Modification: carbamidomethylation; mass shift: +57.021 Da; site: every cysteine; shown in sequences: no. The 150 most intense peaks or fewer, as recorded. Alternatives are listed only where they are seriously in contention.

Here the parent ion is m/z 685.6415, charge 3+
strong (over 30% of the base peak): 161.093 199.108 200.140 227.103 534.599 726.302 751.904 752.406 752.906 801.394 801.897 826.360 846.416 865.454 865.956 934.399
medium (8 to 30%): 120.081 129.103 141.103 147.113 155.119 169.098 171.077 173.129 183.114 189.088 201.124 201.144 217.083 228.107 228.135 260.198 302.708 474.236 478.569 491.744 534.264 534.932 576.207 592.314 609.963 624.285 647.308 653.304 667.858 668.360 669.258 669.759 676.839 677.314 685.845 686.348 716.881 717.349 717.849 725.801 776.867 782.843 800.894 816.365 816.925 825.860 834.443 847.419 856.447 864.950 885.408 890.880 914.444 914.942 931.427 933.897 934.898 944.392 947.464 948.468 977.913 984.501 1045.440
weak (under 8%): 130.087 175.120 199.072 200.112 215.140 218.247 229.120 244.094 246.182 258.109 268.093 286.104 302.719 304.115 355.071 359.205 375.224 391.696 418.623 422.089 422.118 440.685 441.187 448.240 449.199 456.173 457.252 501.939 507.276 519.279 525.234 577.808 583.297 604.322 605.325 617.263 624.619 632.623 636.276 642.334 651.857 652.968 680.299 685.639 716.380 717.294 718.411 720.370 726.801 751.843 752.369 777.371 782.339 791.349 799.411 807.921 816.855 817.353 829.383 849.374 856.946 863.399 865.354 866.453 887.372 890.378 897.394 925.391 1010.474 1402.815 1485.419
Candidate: KKS(ph)PDFNLTGS(ph)QSNMLK
Chance of being right: 90%
Formula: C81H137N23O33P2S; Calculated monoisotopic mass: 2053.8945 Da; Mass error: +4.0 ppm; Intensity explained: 14%; Backbone bonds with an ion: 11 of 16; Stretches of unproven order: P4-D5, F6-N7, S13-M15
Labelled peaks: y1 147.11; y2 260.20; y5 592.31; y6 720.37; y7 887.37; y8 944.39; y9 1045.44; y14²⁺ 816.37; b2²⁺ 129.10; b5 636.28; b7 897.39; b7²⁺ 449.20; b8 1010.47; y1-NH3 130.09; y8-H3PO4 846.42; y9-H3PO4 947.46; y9-H3PO4²⁺ 474.24; b7-H3PO4 799.41; b7-NH3²⁺ 440.69; b9-H3PO4²⁺ 507.28; b15-H3PO4²⁺ 849.37; precursor³⁺ 685.64; immonium F 120.08; b7-NH3²⁺ iso1 441.19; y8-H3PO4 iso1 847.42; y9-H3PO4 iso1 948.47

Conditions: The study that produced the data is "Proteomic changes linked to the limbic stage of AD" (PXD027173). Sample from Homo sapiens. Sample conditions: material: brain tissue, perirhinal cortex; clinical group: Alzheimer's disease (Braak stage III-IV); extract: Fe(III)-IMAC phosphopeptide enrichment. The digestion used trypsin. Acquisition details: instrument Q Exactive HF, fragmentation HCD.